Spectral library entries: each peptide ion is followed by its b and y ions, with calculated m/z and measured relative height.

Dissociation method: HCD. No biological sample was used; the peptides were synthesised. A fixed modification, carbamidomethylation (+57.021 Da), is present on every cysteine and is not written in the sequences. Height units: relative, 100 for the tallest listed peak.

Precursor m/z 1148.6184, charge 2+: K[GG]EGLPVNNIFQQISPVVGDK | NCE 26
319.161 31 y3
372.188 17 b2
418.230 21 y4
429.209 8 b3
542.293 100 b4
609.330 11 y11++
614.351 55 y6
701.383 49 y7
738.414 17 b6
814.467 16 y8
852.457 11 b7
877.975 22 y16++
942.525 13 y9
1070.584 13 y10
1079.584 18 b9
1217.652 32 y11
1330.737 11 y12
1354.711 13 b11
1558.822 19 y14
1595.854 19 b13
1682.886 13 b14
1754.944 86 y16

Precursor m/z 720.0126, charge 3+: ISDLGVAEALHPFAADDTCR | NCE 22
201.123 21 b2
316.150 30 b3
429.234 14 b4
436.197 2 y3
486.256 7 b5
526.727 7 y9++
585.324 12 b6
595.256 7 y10++
651.798 2 y11++
656.361 5 b7
666.251 2 y5
687.317 7 y12++
711.375 7 b14++
751.838 16 y13++
787.357 74 y14++
836.891 21 y15++
865.402 100 y16++
921.944 19 y17++
969.525 2 b10
979.457 42 y18++
1022.973 33 y19++
1052.447 9 y9

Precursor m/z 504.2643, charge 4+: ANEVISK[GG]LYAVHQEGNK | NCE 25
147.113 5 y1
186.087 25 b2
261.156 2 y2
271.140 1 y7+++
315.130 22 b3
318.177 3 y3
349.174 4 y9+++
356.672 10 y6++
386.868 1 y10+++
406.206 12 y7++
414.198 16 b4
441.725 28 y8++
447.220 3 y4
467.581 17 y11+++
485.272 8 b8++
496.592 59 y12+++
523.257 100 y9++
527.282 8 b5
534.286 73 y13+++
567.309 26 y14+++
575.278 7 y5
579.799 61 y10++
585.300 4 b15+++
610.323 20 y15+++
614.314 4 b6
648.338 20 y16+++
700.868 11 y11++
712.337 11 y6
744.384 46 y12++
800.926 24 y13++
811.406 3 y7
850.460 8 y14++
856.452 3 b7
882.443 4 y8
969.536 2 b8
1045.506 2 y9

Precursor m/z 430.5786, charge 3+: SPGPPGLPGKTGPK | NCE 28
147.113 3 y1
185.092 18 b2
242.114 6 b3
244.166 2 y2
301.187 3 y3
339.166 3 b4
342.706 100 y7++
399.248 2 y8++
402.235 14 y4
476.285 26 y10++
493.241 29 b6
524.811 39 y11++
530.330 3 y5
553.322 40 y12++
587.351 17 y6
601.848 6 y13++
606.325 9 b7
684.404 67 y7
797.488 2 y8
854.509 4 y9
951.562 18 y10

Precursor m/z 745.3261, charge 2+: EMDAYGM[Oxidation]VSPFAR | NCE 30
175.119 13 y1
246.156 8 y2
261.090 6 b2
376.117 19 b3
393.224 2 y3
447.154 12 b4
490.277 54 y4
522.253 5 y9++
577.309 69 y5
610.218 2 b5
676.378 42 y6
814.275 2 b7
823.413 16 y7
880.435 100 y8
1043.498 46 y9
1114.535 13 y10
1229.562 17 y11

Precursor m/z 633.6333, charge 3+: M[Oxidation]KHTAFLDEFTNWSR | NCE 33
175.119 22 y1
262.151 15 y2
276.138 5 b2
293.144 3 b5++
332.164 4 y5++
366.679 9 b6++
405.698 5 y6++
413.197 4 b3
423.221 9 b7++
448.230 23 y3
480.734 23 b8++
514.244 4 b4
545.255 14 b9++
562.273 50 y4
585.281 12 b5
663.321 100 y5
732.350 23 b6
810.389 63 y6
845.434 10 b7
939.432 35 y7
960.461 8 b8
1054.459 53 y8
1089.503 9 b9
1167.543 8 y9
1314.611 3 y10

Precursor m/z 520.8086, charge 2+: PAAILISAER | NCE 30
169.097 59 b2
175.119 7 y1
240.134 88 b3
304.162 2 y2
353.218 45 b4
375.199 7 y3
462.231 38 y4
466.302 23 b5
575.315 67 y5
579.386 5 b6
688.399 100 y6
801.483 42 y7
872.520 76 y8
943.557 40 y9

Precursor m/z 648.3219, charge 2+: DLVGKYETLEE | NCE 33
148.060 100 y1
229.118 73 b2
277.103 14 y2
328.187 11 b3
390.187 5 y3
491.235 4 y4
513.303 9 b5
574.795 5 b10++
620.277 5 y5
676.366 9 b6
805.409 13 b7
906.457 22 b8
968.457 25 y8
1019.541 16 b9
1067.526 13 y9

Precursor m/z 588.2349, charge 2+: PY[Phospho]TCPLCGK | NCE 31
147.113 20 y1
204.134 57 y2
341.090 54 b2
364.165 77 y3
442.137 23 b3
477.249 7 y4
574.302 64 y5
602.168 100 b4
699.221 11 b5
734.332 18 y6
812.305 30 b6
835.380 42 y7
972.336 6 b7
1029.357 4 b8
1078.410 30 y8

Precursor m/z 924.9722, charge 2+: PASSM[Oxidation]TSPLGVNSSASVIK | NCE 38
147.113 53 y1
169.097 75 b2
256.129 80 b3
260.197 58 y2
343.161 27 b4
359.265 8 y3
446.297 51 y4
481.269 24 y10++
490.197 10 b5
517.334 22 y5
591.244 5 b6
604.366 23 y6
678.276 21 b7
691.398 24 y7
797.411 6 y16++
805.441 50 y8
876.446 6 y18++
888.413 25 b9
904.510 8 y9
945.435 37 b10
961.531 64 y10
1044.503 28 b11
1074.615 8 y11
1171.668 100 y12
1258.700 29 y13
1359.748 10 y14

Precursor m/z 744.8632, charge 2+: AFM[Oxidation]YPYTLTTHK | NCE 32
147.113 3 y1
219.113 29 b2
284.172 11 y2
366.148 39 b3
385.219 9 y3
480.761 7 y8++
486.267 13 y4
562.293 3 y9++
599.351 8 y5
700.399 12 y6
863.462 10 y7
960.515 100 y8
1123.578 33 y9
1270.614 4 y10

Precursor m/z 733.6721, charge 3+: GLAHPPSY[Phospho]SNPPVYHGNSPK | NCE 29
147.113 4 y1
244.166 13 y2
320.164 4 y6++
331.198 3 y3
379.209 41 b4
476.262 5 b5
499.756 15 y9++
502.262 13 y5
548.283 100 y10++
552.729 11 b10++
639.321 14 y6
802.384 21 y7
862.377 11 y15++
901.453 4 y8
910.904 47 y16++
934.909 3 b17++
990.408 5 b9
998.505 42 y9
1095.558 21 y10
1104.451 74 b10